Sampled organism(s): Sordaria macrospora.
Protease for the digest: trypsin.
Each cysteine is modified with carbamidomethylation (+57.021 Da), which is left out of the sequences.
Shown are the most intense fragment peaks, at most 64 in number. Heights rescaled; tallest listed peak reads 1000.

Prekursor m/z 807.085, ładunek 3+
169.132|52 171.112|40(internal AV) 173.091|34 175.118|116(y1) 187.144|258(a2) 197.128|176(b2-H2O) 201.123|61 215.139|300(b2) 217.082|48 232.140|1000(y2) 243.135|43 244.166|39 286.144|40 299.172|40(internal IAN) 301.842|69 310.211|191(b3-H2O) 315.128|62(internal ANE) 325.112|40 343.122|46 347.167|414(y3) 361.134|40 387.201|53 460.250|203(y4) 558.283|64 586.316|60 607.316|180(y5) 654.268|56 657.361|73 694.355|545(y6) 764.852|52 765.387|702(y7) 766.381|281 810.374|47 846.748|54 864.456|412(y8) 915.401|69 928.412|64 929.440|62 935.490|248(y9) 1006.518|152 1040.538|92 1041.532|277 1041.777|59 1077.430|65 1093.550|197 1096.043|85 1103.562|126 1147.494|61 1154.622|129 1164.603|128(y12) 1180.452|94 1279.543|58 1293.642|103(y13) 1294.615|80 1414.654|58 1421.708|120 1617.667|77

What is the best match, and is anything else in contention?
LTIANEADAVKEASAAVASFIN[Deamidated]GR
Est. probability: 0.99
Lower-ranked matches: nothing close

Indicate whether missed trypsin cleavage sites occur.
Missed sites: 1, after K11.

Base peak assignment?
m/z 232.140 is y2: the last 2 residues (GR), charge 1+.

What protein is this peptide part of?
Elongation factor 3 (SMACR_03040, A0A8S8ZNZ7), residues 20 to 43.

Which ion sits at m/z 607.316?
The ion y5 gives the peak at m/z 607.316; it corresponds to the last 5 residues (FINGR), charge 1+.